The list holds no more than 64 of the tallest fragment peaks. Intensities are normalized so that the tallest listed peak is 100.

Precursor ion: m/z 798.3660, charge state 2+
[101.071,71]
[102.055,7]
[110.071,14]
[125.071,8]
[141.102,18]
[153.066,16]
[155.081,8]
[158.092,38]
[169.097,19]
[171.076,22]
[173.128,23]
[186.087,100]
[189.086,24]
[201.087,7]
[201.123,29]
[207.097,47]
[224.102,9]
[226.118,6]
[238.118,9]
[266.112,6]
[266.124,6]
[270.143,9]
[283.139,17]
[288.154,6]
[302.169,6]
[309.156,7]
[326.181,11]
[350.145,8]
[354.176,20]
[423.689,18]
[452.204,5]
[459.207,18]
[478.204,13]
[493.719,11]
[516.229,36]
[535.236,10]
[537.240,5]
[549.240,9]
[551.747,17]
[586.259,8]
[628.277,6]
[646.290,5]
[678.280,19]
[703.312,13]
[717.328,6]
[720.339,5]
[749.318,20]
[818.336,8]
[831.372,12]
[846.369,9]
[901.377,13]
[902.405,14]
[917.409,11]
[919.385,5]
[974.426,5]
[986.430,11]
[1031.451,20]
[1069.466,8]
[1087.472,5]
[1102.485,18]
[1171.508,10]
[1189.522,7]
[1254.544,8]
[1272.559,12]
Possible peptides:
1. [+57.0215]-AGPAPDHQAEASTVTS (0.75)
Neutral mass: 1594.717 Da
What each peak is:
[101.071,71] <a1>
[102.055,7] <immonium E>
[110.071,14] <immonium H>
[125.071,8] <?>
[141.102,18] <internal PA-CO>
[153.066,16] <?>
[155.081,8] <internal GP>
[158.092,38] <a2>
[169.097,19] <internal PA>
[171.076,22] <?>
[173.128,23] <internal TV-CO>
[186.087,100] <b2>
[189.086,24] <y2-H2O>
[201.087,7] <internal AE>
[201.123,29] <internal TV>
[207.097,47] <y2>
[224.102,9] <?>
[226.118,6] <internal GPA>
[238.118,9] <?>
[266.112,6] <?>
[266.124,6] <internal HQ>
[270.143,9] <?>
[283.139,17] <b3>
[288.154,6] <y3-H2O>
[302.169,6] <internal TVT>
[309.156,7] <?>
[326.181,11] <a4>
[350.145,8] <internal PDH>
[354.176,20] <b4>
[423.689,18] <?>
[452.204,5] <?>
[459.207,18] <?>
[478.204,13] <internal PDHQ>
[493.719,11] <?>
[516.229,36] <b10(2+)>
[535.236,10] <?>
[537.240,5] <?>
[549.240,9] <internal PDHQA>
[551.747,17] <b11(2+)>
[586.259,8] <b12-H2O(2+)>
[628.277,6] <?>
[646.290,5] <internal PAPDHQ>
[678.280,19] <internal PDHQAE>
[703.312,13] <b7>
[717.328,6] <?>
[720.339,5] <?>
[749.318,20] <?>
[818.336,8] <?>
[831.372,12] <b8>
[846.369,9] <?>
[901.377,13] <?>
[902.405,14] <b9>
[917.409,11] <?>
[919.385,5] <?>
[974.426,5] <?>
[986.430,11] <?>
[1031.451,20] <b10>
[1069.466,8] <?>
[1087.472,5] <?>
[1102.485,18] <b11>
[1171.508,10] <b12-H2O>
[1189.522,7] <b12>
[1254.544,8] <?>
[1272.559,12] <b13-H2O>

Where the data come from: Organism(s): Rattus norvegicus. Sample details: method: nanoLC-MS/MS, data-dependent acquisition, label-free. The proteins underwent trypsin digestion.